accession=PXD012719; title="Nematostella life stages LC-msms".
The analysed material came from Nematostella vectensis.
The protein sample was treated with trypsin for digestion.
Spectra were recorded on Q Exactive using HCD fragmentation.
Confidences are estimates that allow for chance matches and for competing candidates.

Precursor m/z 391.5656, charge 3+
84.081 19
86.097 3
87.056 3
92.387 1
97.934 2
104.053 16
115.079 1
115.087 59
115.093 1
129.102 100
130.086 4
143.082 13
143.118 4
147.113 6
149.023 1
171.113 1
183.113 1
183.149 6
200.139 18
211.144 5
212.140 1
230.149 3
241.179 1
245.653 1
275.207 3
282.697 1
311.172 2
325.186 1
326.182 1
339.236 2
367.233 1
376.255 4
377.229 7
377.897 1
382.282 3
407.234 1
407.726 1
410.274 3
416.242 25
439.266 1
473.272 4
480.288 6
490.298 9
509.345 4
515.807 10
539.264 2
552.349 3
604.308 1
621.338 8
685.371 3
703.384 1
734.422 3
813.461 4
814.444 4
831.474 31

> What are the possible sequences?
(+43.01)-VAKPLMNTKK
Confidence: 90%

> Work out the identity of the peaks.
mz,ion
84.081,immonium K-NH3
86.097,immonium L/I
87.056,immonium N
104.053,immonium M
115.087,a1
129.102,y1-H2O
130.086,y1-NH3
143.082,b1
147.113,y1
183.149,internal-PL-CO
200.139,internal-AK
211.144,internal-PL
212.140,internal-TK-H2O
230.149,internal-TK
245.653,y4^2
275.207,y2
311.172,y5^2
325.186,b3-NH3
339.236,internal-KPL
376.255,y3
407.234,y7-H2O^2
407.726,y7-NH3^2
410.274,internal-AKPL
416.242,y7^2
439.266,b4
473.272,y4-NH3
480.288,y8^2
490.298,y4
515.807,y9^2
552.349,b5
604.308,y5-NH3
621.338,y5
685.371,internal-PLMNTK
734.422,y6
813.461,y7-H2O
814.444,y7-NH3
831.474,y7